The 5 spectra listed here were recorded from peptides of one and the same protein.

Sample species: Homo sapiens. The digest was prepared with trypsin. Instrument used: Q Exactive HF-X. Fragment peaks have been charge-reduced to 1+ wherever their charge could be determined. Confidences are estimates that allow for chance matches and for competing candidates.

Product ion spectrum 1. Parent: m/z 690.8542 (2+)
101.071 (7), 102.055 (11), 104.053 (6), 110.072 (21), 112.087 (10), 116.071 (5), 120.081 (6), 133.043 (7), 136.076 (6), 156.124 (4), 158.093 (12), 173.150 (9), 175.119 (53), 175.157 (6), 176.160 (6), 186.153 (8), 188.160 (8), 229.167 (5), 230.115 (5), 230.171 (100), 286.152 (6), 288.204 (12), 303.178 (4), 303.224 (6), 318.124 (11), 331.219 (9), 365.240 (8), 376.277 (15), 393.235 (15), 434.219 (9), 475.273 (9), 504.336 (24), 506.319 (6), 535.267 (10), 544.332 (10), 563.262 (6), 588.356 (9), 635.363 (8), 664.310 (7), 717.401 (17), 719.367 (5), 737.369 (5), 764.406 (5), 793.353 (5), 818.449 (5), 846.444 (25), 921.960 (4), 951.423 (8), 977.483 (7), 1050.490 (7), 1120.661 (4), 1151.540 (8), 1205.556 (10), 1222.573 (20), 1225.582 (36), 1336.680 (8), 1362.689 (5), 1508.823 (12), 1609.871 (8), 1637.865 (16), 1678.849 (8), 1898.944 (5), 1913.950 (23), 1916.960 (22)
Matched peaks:
* 230.171 = whole tag
* 175.119 = y1
* 846.444 = b6
* 717.401 = b5
* 158.093 = y1-NH3
* 102.055 = E immonium
* 535.267 = y4
* 112.087 = R-NH3 immonium
* 331.219 = b1
* 475.273 = b3
* 588.356 = b4
* 1050.490 = y9
* 664.310 = y5
* 101.071 = Q immonium
* 977.483 = b7
* 303.224 = a1
* 104.053 = M immonium
* 286.152 = y2-NH3
* 818.449 = a6
* 793.353 = y6
* 303.178 = y2
Proposed peptides:
1. (+229.16)-TGSLEEMTQR | secure, 99%

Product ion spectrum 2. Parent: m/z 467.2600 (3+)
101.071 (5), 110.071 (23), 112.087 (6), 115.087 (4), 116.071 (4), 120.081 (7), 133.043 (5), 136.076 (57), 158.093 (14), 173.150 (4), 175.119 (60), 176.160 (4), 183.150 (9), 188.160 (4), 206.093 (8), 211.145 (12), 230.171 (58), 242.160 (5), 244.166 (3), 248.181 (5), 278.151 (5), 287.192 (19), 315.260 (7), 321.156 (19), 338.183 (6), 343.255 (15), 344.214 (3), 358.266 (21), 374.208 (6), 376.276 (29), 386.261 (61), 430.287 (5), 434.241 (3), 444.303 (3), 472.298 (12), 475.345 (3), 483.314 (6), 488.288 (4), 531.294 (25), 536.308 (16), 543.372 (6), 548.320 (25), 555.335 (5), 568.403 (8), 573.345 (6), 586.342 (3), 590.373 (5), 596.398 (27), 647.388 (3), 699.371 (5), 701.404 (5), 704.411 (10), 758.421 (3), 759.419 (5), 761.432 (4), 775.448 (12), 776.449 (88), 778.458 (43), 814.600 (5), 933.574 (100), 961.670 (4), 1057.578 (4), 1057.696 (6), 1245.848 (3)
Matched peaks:
* 230.171 = whole tag
* 136.076 = Y immonium
* 376.276 = y1
* 358.266 = y1-H2O
* 536.308 = y2
* 343.255 = b1
* 472.298 = b2
* 315.260 = a1
* 573.345 = b3
* 555.335 = b3-H2O
* 133.043 = C(cam) immonium
* 101.071 = Q immonium
* 699.371 = y3
* 701.404 = b4
* 444.303 = a2
Proposed peptides:
1. (+229.16)-LETQYC(+57.02)K(+229.16) | secure, 99%

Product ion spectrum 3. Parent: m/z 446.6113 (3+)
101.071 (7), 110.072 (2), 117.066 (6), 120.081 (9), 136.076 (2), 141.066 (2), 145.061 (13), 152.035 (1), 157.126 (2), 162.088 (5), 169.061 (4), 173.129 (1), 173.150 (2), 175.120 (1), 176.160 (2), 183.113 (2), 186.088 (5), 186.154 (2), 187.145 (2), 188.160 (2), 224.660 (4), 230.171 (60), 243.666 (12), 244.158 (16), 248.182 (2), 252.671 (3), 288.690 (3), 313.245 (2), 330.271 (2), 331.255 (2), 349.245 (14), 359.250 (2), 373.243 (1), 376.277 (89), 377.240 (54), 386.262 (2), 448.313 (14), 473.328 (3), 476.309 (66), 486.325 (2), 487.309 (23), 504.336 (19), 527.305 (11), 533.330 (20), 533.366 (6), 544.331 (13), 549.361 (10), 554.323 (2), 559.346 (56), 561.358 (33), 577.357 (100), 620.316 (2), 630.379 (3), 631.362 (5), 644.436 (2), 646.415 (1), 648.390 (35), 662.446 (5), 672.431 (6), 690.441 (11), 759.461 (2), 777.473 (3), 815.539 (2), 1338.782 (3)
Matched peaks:
* 577.357 = b3
* 376.277 = y1
* 476.309 = b2
* 230.171 = whole tag
* 559.346 = b3-H2O
* 377.240 = b1
* 648.390 = y4
* 561.358 = y3
* 487.309 = y2-NH3
* 504.336 = y2
* 244.158 = y2-NH3++
* 448.313 = a2
* 349.245 = a1
* 544.331 = y3-NH3
* 145.061 = internal-SG
* 690.441 = b4
* 549.361 = a3
* 120.081 = F immonium
* 101.071 = Q immonium
* 117.066 = internal-SG-CO
* 672.431 = b4-H2O
* 186.088 = internal-GQ
* 662.446 = a4
* 631.362 = y4-NH3
* 630.379 = y4-H2O
* 777.473 = b5
* 252.671 = y2++
* 359.250 = y1-NH3
* 759.461 = b5-H2O
* 486.325 = y2-H2O
Proposed peptides:
1. (+229.16)-FVTISGQK(+229.16) | secure, 99%

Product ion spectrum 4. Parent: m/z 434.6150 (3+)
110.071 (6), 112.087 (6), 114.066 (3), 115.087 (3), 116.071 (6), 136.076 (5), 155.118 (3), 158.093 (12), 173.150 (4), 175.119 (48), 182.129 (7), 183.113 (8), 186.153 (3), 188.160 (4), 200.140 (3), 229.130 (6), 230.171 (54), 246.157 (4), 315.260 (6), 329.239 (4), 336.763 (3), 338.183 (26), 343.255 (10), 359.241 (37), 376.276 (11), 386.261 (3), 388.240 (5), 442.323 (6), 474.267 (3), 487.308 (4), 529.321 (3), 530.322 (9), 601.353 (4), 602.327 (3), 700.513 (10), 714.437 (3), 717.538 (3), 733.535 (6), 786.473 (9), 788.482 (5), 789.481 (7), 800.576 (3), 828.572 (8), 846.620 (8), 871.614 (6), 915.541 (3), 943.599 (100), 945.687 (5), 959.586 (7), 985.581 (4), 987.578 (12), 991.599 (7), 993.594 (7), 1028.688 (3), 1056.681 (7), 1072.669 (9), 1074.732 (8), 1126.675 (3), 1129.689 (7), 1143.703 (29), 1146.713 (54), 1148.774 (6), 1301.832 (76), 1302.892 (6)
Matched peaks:
* 943.599 = b4
* 1301.832 = precursor
* 230.171 = whole tag
* 175.119 = y1
* 359.241 = y3
* 158.093 = y1-NH3
* 700.513 = b2
* 343.255 = b1
* 828.572 = b3
* 1056.681 = b5
* 959.586 = y6
* 112.087 = R-NH3 immonium
* 315.260 = a1
* 229.130 = y2-NH3
* 246.157 = y2
* 601.353 = internal-K(+229.16)QD
* 474.267 = y4
* 800.576 = a3
* 1028.688 = a5
* 602.327 = y5
* 714.437 = internal-K(+229.16)QDI
Proposed peptides:
1. (+229.16)-LK(+229.16)QDIAR | secure, 99%

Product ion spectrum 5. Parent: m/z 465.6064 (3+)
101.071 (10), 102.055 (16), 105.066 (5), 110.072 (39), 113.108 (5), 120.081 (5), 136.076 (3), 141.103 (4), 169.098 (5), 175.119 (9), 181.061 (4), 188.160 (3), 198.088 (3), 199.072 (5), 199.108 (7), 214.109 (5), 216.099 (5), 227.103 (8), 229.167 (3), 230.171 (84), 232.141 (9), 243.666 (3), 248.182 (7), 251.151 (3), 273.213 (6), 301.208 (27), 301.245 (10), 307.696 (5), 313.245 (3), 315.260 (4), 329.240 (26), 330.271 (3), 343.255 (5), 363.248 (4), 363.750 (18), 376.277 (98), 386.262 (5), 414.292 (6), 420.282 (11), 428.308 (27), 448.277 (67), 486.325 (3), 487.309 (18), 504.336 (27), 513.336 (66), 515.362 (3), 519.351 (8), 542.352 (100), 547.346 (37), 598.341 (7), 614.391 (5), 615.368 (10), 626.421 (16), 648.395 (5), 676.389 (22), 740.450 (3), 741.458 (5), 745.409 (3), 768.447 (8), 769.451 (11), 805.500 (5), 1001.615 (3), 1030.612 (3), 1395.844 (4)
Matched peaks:
* 376.277 = y1
* 230.171 = whole tag
* 448.277 = b2
* 547.346 = b3
* 504.336 = y2
* 301.208 = b1
* 676.389 = b4
* 487.309 = y2-NH3
* 102.055 = E immonium
* 420.282 = a2
* 615.368 = y3-NH3
* 101.071 = Q immonium
* 519.351 = a3
* 273.213 = a1
* 648.395 = a4
* 120.081 = F immonium
* 745.409 = b5-H2O
* 486.325 = y2-H2O
Proposed peptides:
1. (+229.16)-AFVESQQK(+229.16) | secure, 99%

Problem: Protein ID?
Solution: Microtubule-actin cross-linking factor 1, isoforms 1/2/3/4/5 (MACF1, Q9UPN3).